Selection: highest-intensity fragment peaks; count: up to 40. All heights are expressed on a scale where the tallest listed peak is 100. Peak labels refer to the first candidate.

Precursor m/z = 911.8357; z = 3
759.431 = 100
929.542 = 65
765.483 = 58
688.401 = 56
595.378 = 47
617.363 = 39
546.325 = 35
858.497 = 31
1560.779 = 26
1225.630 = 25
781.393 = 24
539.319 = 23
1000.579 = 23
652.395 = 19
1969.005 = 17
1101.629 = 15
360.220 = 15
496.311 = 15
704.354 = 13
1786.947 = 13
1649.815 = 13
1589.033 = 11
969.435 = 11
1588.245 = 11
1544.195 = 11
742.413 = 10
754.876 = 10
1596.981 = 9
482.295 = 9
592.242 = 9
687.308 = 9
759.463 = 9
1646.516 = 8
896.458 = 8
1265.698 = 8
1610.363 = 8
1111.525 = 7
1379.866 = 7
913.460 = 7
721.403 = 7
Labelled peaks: 360.220 = y3 | 496.311 = b5 | 539.319 = int. PTAVGL | 546.325 = y5 | 592.242 = int. PMEFS | 595.378 = b6 | 617.363 = y6 | 652.395 = b7 | 688.401 = y7 | 742.413 = y8-NH3 | 759.431 = y8 | 765.483 = b8 | 858.497 = y9 | 929.542 = y10 | 1000.579 = y11 | 1101.629 = y12 | 1786.947 = b17-H2O | 1969.005 = y19
Hits:
1. ILPTAVGLPMEFSLYTAAVAAASVNVK (very strong)
Modified residues: none
Chemical formula: C126H205N29O36S
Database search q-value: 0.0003

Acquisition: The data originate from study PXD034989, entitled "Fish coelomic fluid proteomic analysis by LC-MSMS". The protein sample was treated with trypsin for digestion. Mass spectrometer used: timsTOF Pro.